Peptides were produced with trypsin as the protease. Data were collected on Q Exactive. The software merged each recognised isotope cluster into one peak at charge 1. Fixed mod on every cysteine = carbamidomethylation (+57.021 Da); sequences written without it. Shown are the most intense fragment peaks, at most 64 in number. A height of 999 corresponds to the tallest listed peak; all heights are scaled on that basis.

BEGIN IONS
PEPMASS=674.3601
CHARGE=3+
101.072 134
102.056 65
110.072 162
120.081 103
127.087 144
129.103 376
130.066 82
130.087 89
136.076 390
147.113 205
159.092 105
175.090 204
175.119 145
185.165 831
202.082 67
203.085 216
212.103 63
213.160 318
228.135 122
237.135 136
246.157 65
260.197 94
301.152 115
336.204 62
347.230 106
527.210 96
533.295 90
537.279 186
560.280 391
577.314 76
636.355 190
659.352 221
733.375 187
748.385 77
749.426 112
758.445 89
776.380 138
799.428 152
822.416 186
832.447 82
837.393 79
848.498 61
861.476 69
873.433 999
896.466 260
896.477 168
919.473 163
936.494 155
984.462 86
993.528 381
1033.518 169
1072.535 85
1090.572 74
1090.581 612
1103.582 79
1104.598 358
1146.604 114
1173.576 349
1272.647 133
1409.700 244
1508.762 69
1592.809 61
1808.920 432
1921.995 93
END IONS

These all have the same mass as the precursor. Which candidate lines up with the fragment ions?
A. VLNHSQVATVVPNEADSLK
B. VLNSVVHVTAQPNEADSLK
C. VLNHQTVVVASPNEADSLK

B: VLNSVVHVTAQPNEADSLK.

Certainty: high, 99%
Ion assignments:
m/z 101.072: Q immonium
m/z 102.056: E immonium
m/z 110.072: H immonium
m/z 129.103: y(1)-H2O
m/z 130.087: y(1)-NH3
m/z 147.113: y(1)
m/z 185.165: a(2)
m/z 213.160: b(2)
m/z 260.197: y(2)
m/z 301.152: internal NSV
m/z 336.204: internal VVH
m/z 347.230: y(3)
m/z 527.210: internal PNEAD
m/z 533.295: y(5)
m/z 749.426: b(7)
m/z 776.380: y(7)
m/z 848.498: b(8)
m/z 873.433: y(8)
m/z 984.462: y(9)-NH3
m/z 1072.535: y(10)
m/z 1173.576: y(11)
m/z 1272.647: y(12)
m/z 1409.700: y(13)
m/z 1508.762: y(14)
m/z 1808.920: y(17)
m/z 1921.995: y(18)